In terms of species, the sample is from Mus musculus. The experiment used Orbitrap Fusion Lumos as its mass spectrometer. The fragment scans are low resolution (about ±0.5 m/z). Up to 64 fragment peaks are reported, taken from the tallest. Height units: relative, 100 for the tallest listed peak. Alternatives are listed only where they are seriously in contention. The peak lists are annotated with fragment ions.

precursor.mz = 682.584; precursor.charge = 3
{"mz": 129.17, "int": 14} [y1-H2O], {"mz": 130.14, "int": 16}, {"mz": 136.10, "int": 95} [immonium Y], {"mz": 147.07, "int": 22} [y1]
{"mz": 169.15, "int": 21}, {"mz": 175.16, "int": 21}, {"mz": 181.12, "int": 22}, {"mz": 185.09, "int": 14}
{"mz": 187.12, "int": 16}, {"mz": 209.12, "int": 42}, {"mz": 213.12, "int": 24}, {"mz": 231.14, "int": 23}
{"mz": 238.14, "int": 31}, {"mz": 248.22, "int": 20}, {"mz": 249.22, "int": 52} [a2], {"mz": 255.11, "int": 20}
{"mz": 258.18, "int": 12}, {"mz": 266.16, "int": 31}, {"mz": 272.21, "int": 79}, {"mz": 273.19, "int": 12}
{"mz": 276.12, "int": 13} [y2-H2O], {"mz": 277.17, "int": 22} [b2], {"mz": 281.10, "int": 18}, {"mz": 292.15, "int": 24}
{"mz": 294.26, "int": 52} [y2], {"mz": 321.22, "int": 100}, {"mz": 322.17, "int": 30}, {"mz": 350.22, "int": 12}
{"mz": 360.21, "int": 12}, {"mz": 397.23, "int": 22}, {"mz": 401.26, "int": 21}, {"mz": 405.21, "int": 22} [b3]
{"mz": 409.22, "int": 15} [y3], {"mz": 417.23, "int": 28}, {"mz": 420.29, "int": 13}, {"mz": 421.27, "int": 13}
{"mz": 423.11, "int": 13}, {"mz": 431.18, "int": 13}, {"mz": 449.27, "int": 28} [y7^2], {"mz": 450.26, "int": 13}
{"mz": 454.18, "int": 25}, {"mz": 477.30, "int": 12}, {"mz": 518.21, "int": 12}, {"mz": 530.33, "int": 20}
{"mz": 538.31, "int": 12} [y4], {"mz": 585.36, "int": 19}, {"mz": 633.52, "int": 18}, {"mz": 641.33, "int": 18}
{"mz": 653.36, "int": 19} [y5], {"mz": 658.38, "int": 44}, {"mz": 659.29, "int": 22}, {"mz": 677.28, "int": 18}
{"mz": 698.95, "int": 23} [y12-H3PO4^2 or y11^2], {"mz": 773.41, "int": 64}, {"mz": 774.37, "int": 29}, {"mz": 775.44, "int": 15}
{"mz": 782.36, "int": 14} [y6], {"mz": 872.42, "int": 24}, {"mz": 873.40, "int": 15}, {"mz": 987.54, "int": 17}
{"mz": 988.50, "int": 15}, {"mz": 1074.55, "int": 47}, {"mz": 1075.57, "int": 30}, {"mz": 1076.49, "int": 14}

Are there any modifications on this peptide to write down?
Yes, it has phosphorylation on S9.

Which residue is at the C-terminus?
Lysine (K).

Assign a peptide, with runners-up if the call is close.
{"IYQFPDCDS(ph)DEDEDFK": "near certain, 99%"}